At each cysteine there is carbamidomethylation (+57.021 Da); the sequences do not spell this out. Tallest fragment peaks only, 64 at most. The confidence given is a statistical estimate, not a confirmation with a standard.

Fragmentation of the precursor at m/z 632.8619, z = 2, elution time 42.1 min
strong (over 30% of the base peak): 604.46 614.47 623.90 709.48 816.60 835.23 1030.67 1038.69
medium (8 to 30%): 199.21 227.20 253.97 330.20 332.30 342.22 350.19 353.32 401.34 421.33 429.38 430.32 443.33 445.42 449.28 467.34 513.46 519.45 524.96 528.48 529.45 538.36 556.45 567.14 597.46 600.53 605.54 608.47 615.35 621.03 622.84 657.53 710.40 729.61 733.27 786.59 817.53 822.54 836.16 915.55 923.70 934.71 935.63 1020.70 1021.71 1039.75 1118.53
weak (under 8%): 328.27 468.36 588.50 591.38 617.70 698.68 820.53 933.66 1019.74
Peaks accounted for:
m/z 332.30: y3 +ANK
m/z 445.42: y4 +I
m/z 608.47: y5 +Y
m/z 709.48: y6 +T
m/z 822.54: y7 +I
m/z 923.70: y8 +T
m/z 1038.69: y9 +D
m/z 227.20: b2 +LL
m/z 342.22: b3 +D
m/z 443.33: b4 +T
m/z 556.45: b5 +I
m/z 657.53: b6 +T
m/z 820.53: b7 +Y
m/z 933.66: b8 +I
m/z 591.38: y5-NH3
m/z 538.36: b5-H2O
m/z 915.55: b8-H2O
m/z 199.21: a2
m/z 528.48: a5
m/z 623.90: parent-H2O++
m/z 710.40: y6 isotope
m/z 1039.75: y9 isotope
Call: LLDTITYIANK
Confidence in the match: confident
Monoisotopic mass: 1263.7075 Da | Precursor mass error: +1.4 ppm | Share of listed intensity explained: 47% | From protein: Uncharacterized ABC transporter ATP-binding protein YlmA (ylmA, O31723) | Protein positions: 180-190 | Taxon: Bacillus subtilis | Observed mass: 1263.709 Da | Residues whose order the peaks leave open: A9-K11

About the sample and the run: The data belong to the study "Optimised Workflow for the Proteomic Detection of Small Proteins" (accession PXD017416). The specimen is from Bacillus subtilis subsp. subtilis str. 168. The sample: strain: 168 trp+; material: cells (intracellular proteins); extract: Lys-C digest; method: LTQ Orbitrap Elite, CID. The peptide ions were fragmented by CID. Fragment tolerance: 0.5 m/z.